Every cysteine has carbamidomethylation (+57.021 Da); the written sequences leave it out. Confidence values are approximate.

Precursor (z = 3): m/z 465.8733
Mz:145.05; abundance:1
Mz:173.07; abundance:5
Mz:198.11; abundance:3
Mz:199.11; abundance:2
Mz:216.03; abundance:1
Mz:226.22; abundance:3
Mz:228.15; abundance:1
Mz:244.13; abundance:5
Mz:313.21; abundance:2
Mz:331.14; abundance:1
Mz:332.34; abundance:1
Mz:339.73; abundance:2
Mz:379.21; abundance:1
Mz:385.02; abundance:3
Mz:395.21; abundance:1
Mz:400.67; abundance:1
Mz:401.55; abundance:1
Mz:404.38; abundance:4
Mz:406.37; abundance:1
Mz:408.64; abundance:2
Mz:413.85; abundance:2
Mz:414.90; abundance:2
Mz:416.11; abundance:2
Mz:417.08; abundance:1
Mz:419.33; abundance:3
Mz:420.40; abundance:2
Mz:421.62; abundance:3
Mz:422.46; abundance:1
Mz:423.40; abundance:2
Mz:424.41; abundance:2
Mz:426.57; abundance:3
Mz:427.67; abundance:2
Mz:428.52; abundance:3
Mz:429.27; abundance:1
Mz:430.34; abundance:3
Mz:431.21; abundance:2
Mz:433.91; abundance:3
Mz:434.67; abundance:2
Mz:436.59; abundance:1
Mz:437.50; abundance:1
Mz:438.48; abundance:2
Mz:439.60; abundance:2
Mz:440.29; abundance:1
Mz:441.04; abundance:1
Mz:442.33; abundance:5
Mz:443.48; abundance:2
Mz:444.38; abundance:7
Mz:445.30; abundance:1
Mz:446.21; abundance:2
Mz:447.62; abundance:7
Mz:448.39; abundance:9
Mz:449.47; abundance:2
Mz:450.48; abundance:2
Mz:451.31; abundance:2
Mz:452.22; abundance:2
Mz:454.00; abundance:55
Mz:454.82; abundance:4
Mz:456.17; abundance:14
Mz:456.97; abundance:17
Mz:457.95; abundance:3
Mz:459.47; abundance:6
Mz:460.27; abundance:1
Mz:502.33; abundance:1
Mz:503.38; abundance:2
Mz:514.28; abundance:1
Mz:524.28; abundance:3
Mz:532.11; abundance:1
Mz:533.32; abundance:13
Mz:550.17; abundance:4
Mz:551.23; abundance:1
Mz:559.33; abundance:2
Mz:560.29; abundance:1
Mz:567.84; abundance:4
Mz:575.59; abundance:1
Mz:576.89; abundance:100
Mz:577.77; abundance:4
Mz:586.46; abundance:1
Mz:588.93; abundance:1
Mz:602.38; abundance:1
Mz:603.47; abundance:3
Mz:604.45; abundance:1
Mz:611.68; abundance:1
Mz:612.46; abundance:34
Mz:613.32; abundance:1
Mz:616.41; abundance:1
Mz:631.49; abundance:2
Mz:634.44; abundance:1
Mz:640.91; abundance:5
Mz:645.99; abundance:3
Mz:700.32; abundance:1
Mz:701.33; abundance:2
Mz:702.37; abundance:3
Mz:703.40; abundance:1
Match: DGASEEEKMSNAK (confidence 99%)
Mods: none; Matched intensity: 38%; Order not shown by the fragments: S4-E6, S10-K13
Marked peaks: 173.07 = b2; 244.13 = b3; 339.73 = y6^2; 404.38 = y7^2; 419.33 = y4; 550.17 = y5; 551.23 = y5+i; 576.89 = y10^2; 612.46 = y11^2; 640.91 = y12^2

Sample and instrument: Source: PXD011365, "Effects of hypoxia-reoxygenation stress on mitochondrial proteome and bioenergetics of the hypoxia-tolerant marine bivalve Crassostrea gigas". Derived from Magallana gigas. The sample: material: gill mitochondria; extract: phosphoprotein-enriched mitochondrial proteins. Proteins were proteolysed with trypsin. The fragment scans are low resolution (about ±0.5 m/z).